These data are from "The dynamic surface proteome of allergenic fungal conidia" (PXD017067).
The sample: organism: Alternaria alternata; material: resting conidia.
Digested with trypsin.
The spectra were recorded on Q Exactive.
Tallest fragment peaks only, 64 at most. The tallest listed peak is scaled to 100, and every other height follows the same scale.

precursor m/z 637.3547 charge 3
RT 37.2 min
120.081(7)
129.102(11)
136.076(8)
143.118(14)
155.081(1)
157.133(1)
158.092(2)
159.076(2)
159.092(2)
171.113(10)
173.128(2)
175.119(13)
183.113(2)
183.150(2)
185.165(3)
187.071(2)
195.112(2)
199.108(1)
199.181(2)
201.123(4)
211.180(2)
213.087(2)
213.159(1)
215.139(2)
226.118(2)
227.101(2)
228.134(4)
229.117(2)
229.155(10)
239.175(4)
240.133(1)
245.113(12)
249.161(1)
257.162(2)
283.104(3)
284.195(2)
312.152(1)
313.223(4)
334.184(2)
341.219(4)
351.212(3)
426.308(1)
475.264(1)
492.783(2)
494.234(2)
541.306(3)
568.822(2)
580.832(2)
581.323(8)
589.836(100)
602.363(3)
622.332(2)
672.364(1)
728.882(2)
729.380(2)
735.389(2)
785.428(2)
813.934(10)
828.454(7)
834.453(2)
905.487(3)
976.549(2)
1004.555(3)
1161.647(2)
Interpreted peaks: 136.076 imm Y, 143.118 a2, 158.092 y1-NH3, 159.076 int(SA), 171.113 b2, 175.119 y1, 195.112 int(PP), 199.108 int(PE-CO), 213.087 int(DP), 227.101 int(PE), 257.162 y2-NH3, 284.195 b3, 313.223 a4, 341.219 b4, 351.212 int(PPR), 492.783 y9²⁺, 541.306 y10²⁺, 580.832 y11-H2O²⁺, 581.323 b11-H2O²⁺, 589.836 y11²⁺, 602.363 y6, 728.882 y13²⁺, 729.380 y13²⁺+i, 785.428 y14²⁺, 813.934 y15²⁺, 828.454 y8, 1161.647 b11-H2O
Top candidate: GLIGLYDPPRPESAVAVR
Estimated probability: 99%
Modified residues: none
Chemical formula: C86H140N24O25
Monoisotopic mass: 1909.0421 Da
Mass error: +0.1 ppm
Share of listed intensity explained: 66%
Protein match: P-type Na(+) transporter (AA0117_g12531, A0A177E3K5)
Measured neutral mass: 1909.042 Da
Stretches of unproven order: G1-L2, Y6-D7, P11-E12, S13-V17